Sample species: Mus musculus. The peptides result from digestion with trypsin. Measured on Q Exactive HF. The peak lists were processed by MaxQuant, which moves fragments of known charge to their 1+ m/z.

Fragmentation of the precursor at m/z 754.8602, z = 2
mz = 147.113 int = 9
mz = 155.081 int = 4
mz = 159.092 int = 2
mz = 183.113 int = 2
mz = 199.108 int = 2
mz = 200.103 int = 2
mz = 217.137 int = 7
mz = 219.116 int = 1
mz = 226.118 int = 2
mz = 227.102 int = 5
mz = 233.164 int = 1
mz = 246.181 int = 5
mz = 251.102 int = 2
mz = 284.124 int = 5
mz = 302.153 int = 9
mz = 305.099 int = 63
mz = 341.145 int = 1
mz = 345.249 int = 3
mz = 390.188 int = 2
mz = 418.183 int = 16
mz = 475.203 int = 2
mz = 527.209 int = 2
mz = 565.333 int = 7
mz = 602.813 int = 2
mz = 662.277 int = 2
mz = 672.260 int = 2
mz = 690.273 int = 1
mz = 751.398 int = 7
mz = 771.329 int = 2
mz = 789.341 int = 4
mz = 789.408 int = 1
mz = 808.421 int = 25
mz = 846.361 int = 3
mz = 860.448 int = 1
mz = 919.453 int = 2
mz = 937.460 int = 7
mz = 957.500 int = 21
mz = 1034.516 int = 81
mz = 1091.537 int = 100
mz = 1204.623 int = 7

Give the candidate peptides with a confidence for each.
[Acetyl]-MMLGPEGGEGYVVK, 0.99

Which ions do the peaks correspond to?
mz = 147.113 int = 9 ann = y1
mz = 155.081 int = 4 ann = internal GP
mz = 159.092 int = 2 ann = none
mz = 183.113 int = 2 ann = none
mz = 199.108 int = 2 ann = internal PE-CO
mz = 200.103 int = 2 ann = none
mz = 217.137 int = 7 ann = none
mz = 219.116 int = 1 ann = none
mz = 226.118 int = 2 ann = none
mz = 227.102 int = 5 ann = internal PE
mz = 233.164 int = 1 ann = none
mz = 246.181 int = 5 ann = y2
mz = 251.102 int = 2 ann = none
mz = 284.124 int = 5 ann = internal GPE
mz = 302.153 int = 9 ann = internal MLG
mz = 305.099 int = 63 ann = b2
mz = 341.145 int = 1 ann = internal GPEG
mz = 345.249 int = 3 ann = y3
mz = 390.188 int = 2 ann = a3
mz = 418.183 int = 16 ann = b3
mz = 475.203 int = 2 ann = b4
mz = 527.209 int = 2 ann = internal PEGGEG
mz = 565.333 int = 7 ann = y5
mz = 602.813 int = 2 ann = y12(2+)
mz = 662.277 int = 2 ann = none
mz = 672.260 int = 2 ann = none
mz = 690.273 int = 1 ann = none
mz = 751.398 int = 7 ann = y7
mz = 771.329 int = 2 ann = none
mz = 789.341 int = 4 ann = none
mz = 789.408 int = 1 ann = none
mz = 808.421 int = 25 ann = y8
mz = 846.361 int = 3 ann = none
mz = 860.448 int = 1 ann = none
mz = 919.453 int = 2 ann = y9-H2O
mz = 937.460 int = 7 ann = y9
mz = 957.500 int = 21 ann = none
mz = 1034.516 int = 81 ann = y10
mz = 1091.537 int = 100 ann = y11
mz = 1204.623 int = 7 ann = y12

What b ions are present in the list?
b2, b3 and b4.

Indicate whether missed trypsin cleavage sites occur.
No, none.